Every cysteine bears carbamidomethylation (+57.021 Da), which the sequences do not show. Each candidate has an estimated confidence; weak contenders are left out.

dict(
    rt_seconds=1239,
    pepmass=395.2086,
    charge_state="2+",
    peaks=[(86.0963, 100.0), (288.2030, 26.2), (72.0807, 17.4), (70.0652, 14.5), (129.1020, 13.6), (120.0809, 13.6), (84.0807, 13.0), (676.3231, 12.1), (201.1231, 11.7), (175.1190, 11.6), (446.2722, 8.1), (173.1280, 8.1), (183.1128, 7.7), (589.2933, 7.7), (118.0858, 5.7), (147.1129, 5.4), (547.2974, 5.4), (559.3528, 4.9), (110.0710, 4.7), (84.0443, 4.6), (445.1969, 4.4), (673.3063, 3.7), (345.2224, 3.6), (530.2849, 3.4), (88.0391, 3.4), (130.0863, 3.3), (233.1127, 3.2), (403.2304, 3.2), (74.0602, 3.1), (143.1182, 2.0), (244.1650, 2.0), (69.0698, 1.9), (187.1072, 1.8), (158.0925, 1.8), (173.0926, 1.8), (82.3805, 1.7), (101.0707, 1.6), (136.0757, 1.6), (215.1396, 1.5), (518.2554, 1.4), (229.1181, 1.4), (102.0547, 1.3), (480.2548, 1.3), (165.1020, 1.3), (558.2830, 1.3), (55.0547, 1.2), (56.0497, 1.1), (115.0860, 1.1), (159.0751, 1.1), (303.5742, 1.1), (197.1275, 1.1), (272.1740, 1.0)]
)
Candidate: LSADDIR, 70%; or LSADDLR, 30%
Mass alone cannot separate the I and L versions.
Identified fragments for the first candidate: 175.1190 = y1+, 288.2030 = y2+, 403.2304 = y3+, 518.2554 = y4+, 589.2933 = y5+, 676.3231 = y6+, 201.1231 = b2+, 158.0925 = y1-NH3+, 183.1128 = b2-H2O+, 173.1280 = a2+, 244.1650 = a3+, 159.0751 = internal SA, 229.1181 = internal DI, 86.0963 = imm L/I, 88.0391 = imm D

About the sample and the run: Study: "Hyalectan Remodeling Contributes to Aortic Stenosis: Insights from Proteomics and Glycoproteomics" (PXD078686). The sample was sourced from Homo sapiens. The proteins had been digested by trypsin. Spectra from Q Exactive HF, fragmentation method HCD.